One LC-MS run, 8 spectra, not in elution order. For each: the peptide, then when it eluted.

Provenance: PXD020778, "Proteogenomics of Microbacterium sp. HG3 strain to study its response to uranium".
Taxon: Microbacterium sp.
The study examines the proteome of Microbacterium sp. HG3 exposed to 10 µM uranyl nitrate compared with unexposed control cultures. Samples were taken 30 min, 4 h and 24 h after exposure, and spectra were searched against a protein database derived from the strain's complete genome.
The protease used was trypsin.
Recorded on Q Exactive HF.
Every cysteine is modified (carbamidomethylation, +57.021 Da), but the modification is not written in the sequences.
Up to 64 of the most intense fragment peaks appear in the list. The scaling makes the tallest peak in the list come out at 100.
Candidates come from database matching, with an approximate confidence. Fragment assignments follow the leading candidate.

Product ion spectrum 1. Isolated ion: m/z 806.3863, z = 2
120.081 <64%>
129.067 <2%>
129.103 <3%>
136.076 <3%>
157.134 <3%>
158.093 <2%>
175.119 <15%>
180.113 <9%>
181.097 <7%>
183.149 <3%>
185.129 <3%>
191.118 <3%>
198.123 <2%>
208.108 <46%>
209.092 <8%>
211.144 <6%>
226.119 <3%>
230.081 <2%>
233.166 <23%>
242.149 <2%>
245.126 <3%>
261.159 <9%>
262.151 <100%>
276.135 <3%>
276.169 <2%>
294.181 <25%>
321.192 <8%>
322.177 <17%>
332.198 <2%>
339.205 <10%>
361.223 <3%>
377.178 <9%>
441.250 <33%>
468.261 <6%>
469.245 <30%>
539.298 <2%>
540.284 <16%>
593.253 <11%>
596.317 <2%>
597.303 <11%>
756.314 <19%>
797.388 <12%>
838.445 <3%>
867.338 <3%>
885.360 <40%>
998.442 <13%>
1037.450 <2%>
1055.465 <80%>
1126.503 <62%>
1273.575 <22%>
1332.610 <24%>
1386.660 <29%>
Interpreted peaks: 120.081 [immonium F], 129.067 [internal AG], 136.076 [immonium Y], 158.093 [y1-NH3], 175.119 [y1], 183.149 [internal PL-CO], 198.123 [a2], 208.108 [b2-H2O], 209.092 [b2-NH3], 211.144 [internal PL], 226.119 [b2], 233.166 [internal LF-CO], 242.149 [internal AGI], 245.126 [y2-NH3], 261.159 [internal LF], 262.151 [y2], 276.135 [internal FAG], 321.192 [b3-H2O], 322.177 [b3-NH3], 332.198 [internal LFA], 339.205 [b3], 377.178 [y3], 468.261 [b4-H2O], 469.245 [b4-NH3], 539.298 [b5-H2O], 540.284 [b5-NH3], 593.253 [y5], 596.317 [b6-H2O], 597.303 [b6-NH3], 756.314 [y6], 797.388 [prec-H2O 2+], 838.445 [b8-H2O], 885.360 [y7], 998.442 [y8], 1037.450 [y9-H2O], 1055.465 [y9], 1126.503 [y10], 1273.575 [y11], 1332.610 [b12-H2O], 1386.660 [y12]
Rank 1: QPLFAGIEYSEDSR
ID confidence: high, 99%
Alternatives: none in contention
Elution time: 68.9 minutes

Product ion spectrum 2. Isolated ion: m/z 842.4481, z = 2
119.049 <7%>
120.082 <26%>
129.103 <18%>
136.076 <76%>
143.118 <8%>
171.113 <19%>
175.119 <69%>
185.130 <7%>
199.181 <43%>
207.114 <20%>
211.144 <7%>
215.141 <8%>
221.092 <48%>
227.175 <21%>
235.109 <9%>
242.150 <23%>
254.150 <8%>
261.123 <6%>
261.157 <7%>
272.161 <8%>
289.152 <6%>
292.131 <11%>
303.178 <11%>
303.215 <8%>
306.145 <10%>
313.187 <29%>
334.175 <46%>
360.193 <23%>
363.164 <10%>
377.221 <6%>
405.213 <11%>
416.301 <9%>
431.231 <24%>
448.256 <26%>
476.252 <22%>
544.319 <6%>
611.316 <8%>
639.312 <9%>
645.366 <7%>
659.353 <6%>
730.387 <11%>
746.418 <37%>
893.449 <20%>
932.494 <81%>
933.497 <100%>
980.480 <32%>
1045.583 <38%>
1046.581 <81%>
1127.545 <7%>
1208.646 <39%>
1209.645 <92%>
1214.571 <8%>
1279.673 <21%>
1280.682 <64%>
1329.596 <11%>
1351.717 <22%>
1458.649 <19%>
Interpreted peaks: 136.076 [immonium Y], 175.119 [y1], 221.092 [b2], 242.150 [internal GLA], 303.215 [y2], 306.145 [internal AAY], 313.187 [internal GLAA], 334.175 [b3], 377.221 [a4], 405.213 [b4], 416.301 [y3], 448.256 [a5], 476.252 [b5], 611.316 [a6], 639.312 [b6], 645.366 [y5], 746.418 [y6], 932.494 [y7], 1045.583 [y8], 1208.646 [y9], 1279.673 [y10]
Rank 1: YGLAAYIWTNDLKR
ID confidence: high, 99%
Alternatives: none in contention
Elution time: 75.5 minutes

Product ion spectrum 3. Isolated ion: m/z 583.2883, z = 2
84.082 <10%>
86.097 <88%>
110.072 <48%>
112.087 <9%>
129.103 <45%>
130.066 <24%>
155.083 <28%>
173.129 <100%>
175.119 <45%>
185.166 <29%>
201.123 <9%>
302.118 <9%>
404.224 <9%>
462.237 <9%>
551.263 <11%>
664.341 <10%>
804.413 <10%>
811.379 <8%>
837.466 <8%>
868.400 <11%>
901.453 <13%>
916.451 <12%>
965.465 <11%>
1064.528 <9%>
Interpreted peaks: 86.097 [immonium L/I], 112.087 [immonium R-NH3], 155.083 [internal PG], 173.129 [a2], 175.119 [y1], 201.123 [b2], 302.118 [internal PGM(+15.99)], 404.224 [y4], 551.263 [y5], 664.341 [y6], 811.379 [y7], 868.400 [y8], 901.453 [y9-CH4SO], 965.465 [y9]
Rank 1: SIPGM(+15.99)LM(+15.99)ASAR
ID confidence: high, 99%
Alternatives: none in contention
Elution time: 29.2 minutes

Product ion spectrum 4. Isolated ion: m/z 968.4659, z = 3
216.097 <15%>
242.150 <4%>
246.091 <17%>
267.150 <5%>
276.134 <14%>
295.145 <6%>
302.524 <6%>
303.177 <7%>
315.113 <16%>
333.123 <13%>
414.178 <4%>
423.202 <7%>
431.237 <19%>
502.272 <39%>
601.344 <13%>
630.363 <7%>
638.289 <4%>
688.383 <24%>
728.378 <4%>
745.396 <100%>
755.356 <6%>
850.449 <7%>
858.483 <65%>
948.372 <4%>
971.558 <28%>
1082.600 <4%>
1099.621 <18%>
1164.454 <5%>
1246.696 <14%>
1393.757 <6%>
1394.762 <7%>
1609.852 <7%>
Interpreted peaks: 216.097 [internal SQ], 242.150 [internal QI], 246.091 [b2], 267.150 [internal FF-CO], 276.134 [internal QF], 295.145 [internal FF], 303.177 [y2], 315.113 [b3-H2O], 333.123 [b3], 414.178 [b4-H2O], 423.202 [internal QFF], 431.237 [y3], 502.272 [y4], 601.344 [y5], 688.383 [y6], 728.378 [y7-NH3], 745.396 [y7], 858.483 [y8], 948.372 [b10-H2O], 971.558 [y9], 1082.600 [y10-NH3], 1099.621 [y10], 1164.454 [b12-H2O], 1246.696 [y11], 1393.757 [y12], 1394.762 [y12 isotope]
Rank 1: MNSVSGSSESESISQFFQILGSVAQQR
ID confidence: high, 99%
Alternatives: none in contention
Elution time: 128.2 minutes

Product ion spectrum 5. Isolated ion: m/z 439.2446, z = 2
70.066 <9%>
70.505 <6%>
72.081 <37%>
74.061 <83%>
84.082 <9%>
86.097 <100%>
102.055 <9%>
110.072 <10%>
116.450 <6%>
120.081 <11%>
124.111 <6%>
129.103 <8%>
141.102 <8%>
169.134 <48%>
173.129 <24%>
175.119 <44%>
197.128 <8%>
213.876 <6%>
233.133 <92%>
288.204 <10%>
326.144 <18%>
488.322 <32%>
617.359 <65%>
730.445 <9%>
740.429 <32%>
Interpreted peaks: 86.097 [immonium L/I], 102.055 [immonium E], 175.119 [y1], 197.128 [b2-CH4SO], 233.133 [a2], 288.204 [y2], 488.322 [y4], 617.359 [y5], 730.445 [y6]
Rank 1: M(+15.99)IESLLR
ID confidence: high, 99%
Alternatives: none in contention
Elution time: 39.7 minutes

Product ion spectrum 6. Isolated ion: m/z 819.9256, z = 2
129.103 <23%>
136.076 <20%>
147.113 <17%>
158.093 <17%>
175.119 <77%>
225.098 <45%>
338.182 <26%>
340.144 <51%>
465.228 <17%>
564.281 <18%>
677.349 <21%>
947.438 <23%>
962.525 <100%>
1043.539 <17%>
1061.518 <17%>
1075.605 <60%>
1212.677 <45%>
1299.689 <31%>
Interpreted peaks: 136.076 [immonium Y], 158.093 [y1-NH3], 175.119 [y1], 225.098 [internal HS], 338.182 [y2], 340.144 [b3], 564.281 [y4], 677.349 [y5], 962.525 [y8], 1075.605 [y9], 1212.677 [y10], 1299.689 [y11]
Rank 1: AMHSHITALLPEYR
ID confidence: high, 99%
Alternatives: none in contention
Elution time: 40.9 minutes

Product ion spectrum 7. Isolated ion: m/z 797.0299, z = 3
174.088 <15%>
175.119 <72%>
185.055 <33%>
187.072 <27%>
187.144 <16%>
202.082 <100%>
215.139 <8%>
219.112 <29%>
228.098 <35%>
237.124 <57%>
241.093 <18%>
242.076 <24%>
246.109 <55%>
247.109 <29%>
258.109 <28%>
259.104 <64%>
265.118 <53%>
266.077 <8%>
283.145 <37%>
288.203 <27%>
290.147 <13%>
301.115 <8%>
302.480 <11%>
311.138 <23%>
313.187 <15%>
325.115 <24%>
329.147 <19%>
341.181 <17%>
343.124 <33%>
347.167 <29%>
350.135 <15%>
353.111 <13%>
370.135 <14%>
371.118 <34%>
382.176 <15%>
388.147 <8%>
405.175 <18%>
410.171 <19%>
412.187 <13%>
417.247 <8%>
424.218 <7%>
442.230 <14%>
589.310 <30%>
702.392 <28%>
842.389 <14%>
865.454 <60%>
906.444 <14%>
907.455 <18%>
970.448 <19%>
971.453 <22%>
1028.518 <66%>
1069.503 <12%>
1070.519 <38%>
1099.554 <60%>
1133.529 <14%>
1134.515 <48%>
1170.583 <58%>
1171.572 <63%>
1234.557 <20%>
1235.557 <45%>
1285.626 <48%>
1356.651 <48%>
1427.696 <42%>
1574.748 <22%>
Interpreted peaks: 174.088 [y3 2+], 175.119 [y1], 185.055 [b2-NH3], 187.072 [internal GE], 202.082 [b2], 219.112 [internal FA], 237.124 [internal YT-CO], 241.093 [b3-H2O], 242.076 [b3-NH3], 247.109 [internal YT-H2O], 258.109 [internal AAD], 259.104 [b3], 265.118 [internal YT], 283.145 [internal YF-CO], 290.147 [y2], 301.115 [internal NGE], 311.138 [internal YF], 329.147 [internal AADA], 347.167 [y3], 350.135 [internal GEY], 370.135 [b4-H2O], 371.118 [b4-NH3], 382.176 [internal YFA], 388.147 [b4], 405.175 [internal FAAD], 412.187 [internal TYF], 589.310 [y5], 702.392 [y6], 865.454 [y7], 1028.518 [y8], 1099.554 [y9], 1170.583 [y10], 1285.626 [y11], 1356.651 [y12], 1427.696 [y13], 1574.748 [y14]
Rank 1: SNGEYTYFAADAAYYLNKGDR
ID confidence: high, 99%
Alternatives: none in contention
Likely interfering peptide: SGTLTYQM(+15.99)MFELR (2+), giving 246.109 [b3], 288.203 [y2], 417.247 [y3], 842.389 [y6], 970.448 [y7], 1234.557 [y9]
Elution time: 78.5 minutes

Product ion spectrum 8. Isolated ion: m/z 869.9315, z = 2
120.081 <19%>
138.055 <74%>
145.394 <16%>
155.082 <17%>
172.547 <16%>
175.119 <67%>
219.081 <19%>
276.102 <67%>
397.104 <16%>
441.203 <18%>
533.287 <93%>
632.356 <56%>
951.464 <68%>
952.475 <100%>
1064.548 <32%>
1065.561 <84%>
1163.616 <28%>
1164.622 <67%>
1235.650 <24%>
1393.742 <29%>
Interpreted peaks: 120.081 [immonium F], 155.082 [b2-CH4SO], 175.119 [y1], 219.081 [b2], 276.102 [b3], 533.287 [y4], 632.356 [y5], 951.464 [y8], 1064.548 [y9], 1163.616 [y10]
Rank 1: AM(+15.99)GAGTAVIGFDVPFNR
ID confidence: high, 99%
Alternatives: none in contention
Elution time: 81.7 minutes